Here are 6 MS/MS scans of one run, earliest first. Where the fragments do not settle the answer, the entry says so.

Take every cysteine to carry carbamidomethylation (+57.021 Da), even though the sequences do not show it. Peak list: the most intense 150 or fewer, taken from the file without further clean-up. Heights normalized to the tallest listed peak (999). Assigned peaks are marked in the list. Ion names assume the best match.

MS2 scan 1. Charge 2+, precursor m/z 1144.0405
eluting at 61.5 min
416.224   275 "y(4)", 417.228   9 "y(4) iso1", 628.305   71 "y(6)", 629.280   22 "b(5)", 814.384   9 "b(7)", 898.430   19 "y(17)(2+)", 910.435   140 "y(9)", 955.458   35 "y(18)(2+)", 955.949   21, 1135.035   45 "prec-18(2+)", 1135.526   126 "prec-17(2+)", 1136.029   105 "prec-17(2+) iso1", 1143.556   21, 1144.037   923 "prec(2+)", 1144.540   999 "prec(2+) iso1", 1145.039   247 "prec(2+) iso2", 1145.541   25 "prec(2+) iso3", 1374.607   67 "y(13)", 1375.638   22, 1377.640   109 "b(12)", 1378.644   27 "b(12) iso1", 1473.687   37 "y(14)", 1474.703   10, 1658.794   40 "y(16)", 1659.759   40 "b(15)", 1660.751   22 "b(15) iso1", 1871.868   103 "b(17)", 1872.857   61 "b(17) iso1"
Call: YVDNHGKVTEAYPANPN(deam)GSPR
Confidence: probable
Modifications: deamidation on N17; Intensity explained: 98%; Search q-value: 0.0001

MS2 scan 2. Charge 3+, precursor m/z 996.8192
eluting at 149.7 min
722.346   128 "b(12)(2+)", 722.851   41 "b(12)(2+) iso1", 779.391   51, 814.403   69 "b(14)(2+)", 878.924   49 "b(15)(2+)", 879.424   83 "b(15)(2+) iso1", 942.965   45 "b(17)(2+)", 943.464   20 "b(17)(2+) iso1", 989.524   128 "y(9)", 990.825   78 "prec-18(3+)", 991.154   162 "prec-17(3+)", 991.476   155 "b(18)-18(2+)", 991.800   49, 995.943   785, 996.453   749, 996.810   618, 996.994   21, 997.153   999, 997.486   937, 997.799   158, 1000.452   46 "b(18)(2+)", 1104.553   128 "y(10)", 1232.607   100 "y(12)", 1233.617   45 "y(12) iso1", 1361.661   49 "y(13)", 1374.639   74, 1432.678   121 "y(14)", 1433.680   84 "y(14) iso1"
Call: KLTQSYQDVQDHLAEGAN(deam)SLALDDVTR
Confidence: possible

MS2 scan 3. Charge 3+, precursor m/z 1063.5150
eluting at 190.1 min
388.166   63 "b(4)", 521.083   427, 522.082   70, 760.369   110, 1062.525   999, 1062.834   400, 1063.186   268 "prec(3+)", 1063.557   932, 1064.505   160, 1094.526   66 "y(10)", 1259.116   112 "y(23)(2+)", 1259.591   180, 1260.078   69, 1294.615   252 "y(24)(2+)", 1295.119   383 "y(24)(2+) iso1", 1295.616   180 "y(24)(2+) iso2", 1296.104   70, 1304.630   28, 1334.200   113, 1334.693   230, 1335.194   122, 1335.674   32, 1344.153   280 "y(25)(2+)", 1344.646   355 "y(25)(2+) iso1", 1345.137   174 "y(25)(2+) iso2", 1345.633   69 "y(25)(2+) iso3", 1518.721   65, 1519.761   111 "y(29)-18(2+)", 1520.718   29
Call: MGAQIVATDLSGTMLTNCKTGEYDSLAIAR with an M+1 precursor
Confidence: possible

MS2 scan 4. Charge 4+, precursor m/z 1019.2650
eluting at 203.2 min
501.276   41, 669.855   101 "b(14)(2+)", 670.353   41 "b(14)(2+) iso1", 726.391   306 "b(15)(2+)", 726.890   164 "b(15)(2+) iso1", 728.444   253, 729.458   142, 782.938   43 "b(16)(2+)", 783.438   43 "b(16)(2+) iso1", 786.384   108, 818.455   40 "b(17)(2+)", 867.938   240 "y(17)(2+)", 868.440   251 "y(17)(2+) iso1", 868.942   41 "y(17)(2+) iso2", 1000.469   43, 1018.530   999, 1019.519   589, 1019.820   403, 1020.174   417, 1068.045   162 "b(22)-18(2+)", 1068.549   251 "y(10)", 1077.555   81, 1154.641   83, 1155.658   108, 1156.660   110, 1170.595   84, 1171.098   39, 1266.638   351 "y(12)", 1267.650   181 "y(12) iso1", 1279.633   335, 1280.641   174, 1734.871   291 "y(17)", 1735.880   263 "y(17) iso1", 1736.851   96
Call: HLNGVAAHEAPGALIIAEESTAWPGVSQPTQQGGLGFAYK with an M+1 precursor
Confidence: possible

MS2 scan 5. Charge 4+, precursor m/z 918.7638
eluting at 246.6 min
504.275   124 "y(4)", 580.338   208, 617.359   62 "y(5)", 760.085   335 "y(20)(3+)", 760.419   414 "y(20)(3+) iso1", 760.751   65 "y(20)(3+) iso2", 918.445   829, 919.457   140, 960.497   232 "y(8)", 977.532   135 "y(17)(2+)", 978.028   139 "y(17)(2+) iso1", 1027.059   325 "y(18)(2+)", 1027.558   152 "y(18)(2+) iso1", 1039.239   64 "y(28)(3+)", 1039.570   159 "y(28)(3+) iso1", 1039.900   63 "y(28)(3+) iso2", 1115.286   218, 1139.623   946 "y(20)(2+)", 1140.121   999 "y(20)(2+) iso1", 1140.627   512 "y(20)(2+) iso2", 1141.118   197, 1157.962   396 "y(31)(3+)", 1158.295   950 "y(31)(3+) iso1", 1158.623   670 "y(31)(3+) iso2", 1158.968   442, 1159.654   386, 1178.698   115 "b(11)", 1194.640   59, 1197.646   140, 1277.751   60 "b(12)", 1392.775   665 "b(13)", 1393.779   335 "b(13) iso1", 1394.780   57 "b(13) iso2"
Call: VVEQVVRPTGLVDPQVEVRPALTQVDDLLSEIR with an M+2 precursor
Confidence: probable
Modifications: none; Intensity explained: 75%; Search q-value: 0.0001

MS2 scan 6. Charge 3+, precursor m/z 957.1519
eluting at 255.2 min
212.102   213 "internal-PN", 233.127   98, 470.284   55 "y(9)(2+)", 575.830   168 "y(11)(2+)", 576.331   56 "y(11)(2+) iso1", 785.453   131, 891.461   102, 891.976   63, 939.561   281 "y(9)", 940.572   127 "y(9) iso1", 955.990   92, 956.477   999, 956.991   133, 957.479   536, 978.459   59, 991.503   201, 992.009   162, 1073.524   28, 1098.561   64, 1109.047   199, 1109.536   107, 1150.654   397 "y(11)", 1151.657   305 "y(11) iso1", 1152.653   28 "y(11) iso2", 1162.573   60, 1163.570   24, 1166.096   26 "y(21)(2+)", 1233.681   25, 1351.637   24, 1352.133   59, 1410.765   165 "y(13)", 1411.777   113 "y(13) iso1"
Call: IM(ox)AGFGCQLLAYDPYPNPELLALGAR with an M+3 precursor
Confidence: possible

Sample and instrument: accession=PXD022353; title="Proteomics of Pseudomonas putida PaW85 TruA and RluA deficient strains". Derived from Pseudomonas putida KT2440. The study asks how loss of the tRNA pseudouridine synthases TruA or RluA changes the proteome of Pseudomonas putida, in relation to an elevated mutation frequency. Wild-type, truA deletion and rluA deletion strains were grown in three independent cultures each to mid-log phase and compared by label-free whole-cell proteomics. Cells grown in M9 glucose + casamino acids to mid-log (OD580 ~1.0); whole-cell proteome trypsin digested; label-free LC-MS/MS on Agilent 1200 nanoLC with LTQ Orbitrap XL; MaxQuant/Perseus quantification. The sample: strain: PaW85 (KT2440 isogenic); material: whole cells; genotype: truA deletion; medium: M9 glucose + casamino acids; time: mid-log phase. Proteins were digested with trypsin. Instrument: LTQ Orbitrap XL.